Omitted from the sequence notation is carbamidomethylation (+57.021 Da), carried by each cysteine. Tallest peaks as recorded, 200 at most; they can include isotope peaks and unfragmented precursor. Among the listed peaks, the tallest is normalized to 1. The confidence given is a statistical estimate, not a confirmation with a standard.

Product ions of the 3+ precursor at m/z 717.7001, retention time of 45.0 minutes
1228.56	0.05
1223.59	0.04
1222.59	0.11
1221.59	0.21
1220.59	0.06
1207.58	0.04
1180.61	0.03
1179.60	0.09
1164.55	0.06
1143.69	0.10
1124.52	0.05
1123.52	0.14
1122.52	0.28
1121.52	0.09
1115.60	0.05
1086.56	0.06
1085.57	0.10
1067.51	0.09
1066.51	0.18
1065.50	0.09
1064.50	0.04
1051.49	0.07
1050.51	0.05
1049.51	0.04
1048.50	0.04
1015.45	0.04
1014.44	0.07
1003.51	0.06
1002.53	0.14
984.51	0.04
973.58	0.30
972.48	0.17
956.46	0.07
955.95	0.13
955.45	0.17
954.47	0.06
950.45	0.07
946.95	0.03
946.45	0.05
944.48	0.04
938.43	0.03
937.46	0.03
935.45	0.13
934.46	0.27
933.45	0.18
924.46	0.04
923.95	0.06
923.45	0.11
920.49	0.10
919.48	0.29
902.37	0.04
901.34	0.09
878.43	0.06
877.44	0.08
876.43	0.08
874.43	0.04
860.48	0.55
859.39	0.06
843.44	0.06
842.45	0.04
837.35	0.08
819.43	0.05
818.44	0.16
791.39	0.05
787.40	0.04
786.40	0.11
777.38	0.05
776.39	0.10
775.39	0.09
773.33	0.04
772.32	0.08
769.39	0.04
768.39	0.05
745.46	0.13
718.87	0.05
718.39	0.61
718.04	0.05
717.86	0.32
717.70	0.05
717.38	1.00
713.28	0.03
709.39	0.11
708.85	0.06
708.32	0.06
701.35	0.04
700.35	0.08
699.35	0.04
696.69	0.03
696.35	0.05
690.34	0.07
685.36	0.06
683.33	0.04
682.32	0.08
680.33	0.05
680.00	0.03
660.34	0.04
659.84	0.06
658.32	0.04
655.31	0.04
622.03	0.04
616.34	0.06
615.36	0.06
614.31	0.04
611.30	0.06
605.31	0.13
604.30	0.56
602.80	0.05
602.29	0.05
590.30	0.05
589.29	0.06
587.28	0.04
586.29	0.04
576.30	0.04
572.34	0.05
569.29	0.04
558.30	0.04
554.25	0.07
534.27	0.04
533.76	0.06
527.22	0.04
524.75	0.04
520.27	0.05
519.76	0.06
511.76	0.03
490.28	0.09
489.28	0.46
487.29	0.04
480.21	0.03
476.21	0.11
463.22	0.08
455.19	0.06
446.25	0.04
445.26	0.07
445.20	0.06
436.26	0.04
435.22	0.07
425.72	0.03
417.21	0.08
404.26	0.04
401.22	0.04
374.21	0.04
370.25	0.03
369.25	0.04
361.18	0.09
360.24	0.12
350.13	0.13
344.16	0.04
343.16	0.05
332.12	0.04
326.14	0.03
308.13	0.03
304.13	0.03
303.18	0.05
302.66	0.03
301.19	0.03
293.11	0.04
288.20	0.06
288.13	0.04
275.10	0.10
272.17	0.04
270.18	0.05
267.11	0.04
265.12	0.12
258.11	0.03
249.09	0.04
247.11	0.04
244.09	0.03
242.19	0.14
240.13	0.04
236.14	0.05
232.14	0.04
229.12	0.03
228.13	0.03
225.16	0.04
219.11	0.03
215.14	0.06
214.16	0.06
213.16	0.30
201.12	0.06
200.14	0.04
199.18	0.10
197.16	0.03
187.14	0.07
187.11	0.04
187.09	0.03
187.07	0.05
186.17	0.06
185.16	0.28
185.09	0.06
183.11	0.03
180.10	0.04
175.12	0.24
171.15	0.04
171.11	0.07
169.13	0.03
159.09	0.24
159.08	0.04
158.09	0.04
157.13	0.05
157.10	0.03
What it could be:
#1 LKGEGEATWLM(ox)TTIN(deam)EGRK, probability 99%
Calculated mass: 2150.0678 Da
Protein match: Carbon monoxide dehydrogenase/acetyl-CoA synthase subunit beta (P27989)
Position in protein: 177-195
Species: Moorella thermoacetica
Precursor neutral mass: 2150.078 Da
Ion assignments: W immonium (159.09), b2-NH3 (225.16), y4-H2O++ (236.14), b2 (242.19), int. GEG (244.09), int. GEA (258.11), y5++ (302.66), y3 (360.24), int. TWL (401.22), int. LM(ox)TT (463.22), y4 (489.28), y4 13C (490.28), y9-H2O++ (524.75), y9++ (533.76), y5-H2O (586.29), y5-NH3 (587.28), y5 (604.30), y5 13C (605.31), b6 (614.31), b12-H2O++ (658.32), y18+++ (680.00), y18+++ 13C (680.33), b7 (685.36), b13-H2O++ (708.85), precursor+++ (717.70), precursor+++ 13C (718.04), b8-H2O (768.39), b8-H2O 13C (769.39), b8 (786.40), b8 13C (787.40), y7 (818.44), y7 13C (819.43), y8 (919.48), y8 13C (920.49), y17-CH4SO++ (923.45), y17-CH4SO++ 13C (923.95), y17-CH4SO++ 13C2 (924.46), a9 (944.48), y17-H2O++ (946.45), y17-H2O++ 13C (946.95), b9-H2O (954.47), y17++ (955.45), y17++ 13C (955.95), y17++ 13C2 (956.46), b9 (972.48), y9-CH4SO (1002.53), y9-H2O (1048.50), y9-H2O 13C (1049.51), y9 (1066.51), y9 13C (1067.51), b10 (1085.57), b10 13C (1086.56), y10-CH4SO (1115.60), y10 (1179.60), y10 13C (1180.61)

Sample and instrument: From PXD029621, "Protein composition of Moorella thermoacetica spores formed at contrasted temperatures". The specimen is from Moorella thermoacetica ATCC 39073. The sample: strain: ATCC 39073; material: spores; treatment: sporulation at 55 °C; medium: meat liver agar; extract: total spore protein extract. The peptides result from digestion with trypsin. Fragment spectra were generated by HCD and measured on Exactive Plus.